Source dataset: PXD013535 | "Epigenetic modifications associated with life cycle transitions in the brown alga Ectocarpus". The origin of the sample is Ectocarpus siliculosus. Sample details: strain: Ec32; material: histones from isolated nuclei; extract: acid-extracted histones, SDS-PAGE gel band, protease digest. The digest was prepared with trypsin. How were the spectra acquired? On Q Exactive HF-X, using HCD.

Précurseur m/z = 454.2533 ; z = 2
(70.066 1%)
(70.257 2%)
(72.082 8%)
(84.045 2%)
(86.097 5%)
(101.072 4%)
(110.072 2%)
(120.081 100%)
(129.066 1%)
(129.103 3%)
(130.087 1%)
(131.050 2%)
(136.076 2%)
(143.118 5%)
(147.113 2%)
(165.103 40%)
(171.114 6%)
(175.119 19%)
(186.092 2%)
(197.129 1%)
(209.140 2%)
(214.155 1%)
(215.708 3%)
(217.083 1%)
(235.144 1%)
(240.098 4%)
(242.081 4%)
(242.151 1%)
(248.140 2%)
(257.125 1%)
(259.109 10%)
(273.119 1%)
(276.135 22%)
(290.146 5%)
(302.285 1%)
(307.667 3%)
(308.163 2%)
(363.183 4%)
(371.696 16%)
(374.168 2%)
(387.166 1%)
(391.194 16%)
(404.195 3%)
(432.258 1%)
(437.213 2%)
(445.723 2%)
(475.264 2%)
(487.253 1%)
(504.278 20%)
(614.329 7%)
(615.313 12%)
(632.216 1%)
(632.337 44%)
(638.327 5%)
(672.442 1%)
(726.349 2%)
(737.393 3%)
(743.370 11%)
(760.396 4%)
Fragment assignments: 175.119 y1 +R | 475.264 y4 +SNV | 638.327 y5 +Y | 737.393 y6 +V | 171.114 b2 +VA | 143.118 a2 | 72.082 V immonium | 136.076 Y immonium
Candidate: VAVYSNVR
How sure: 0.90
PTMs: none | Precursor mass error: -0.3 ppm | Share of listed intensity explained: 12% | Precursor neutral mass: 906.492 Da
Probably co-isolated: FQQLTDR, charge 2, m/z 454.24; its peaks: 276.135 b2 | 290.146 y2 | 391.194 y3 | 404.195 b3 | 504.278 y4 | 632.337 y5 | 760.396 y6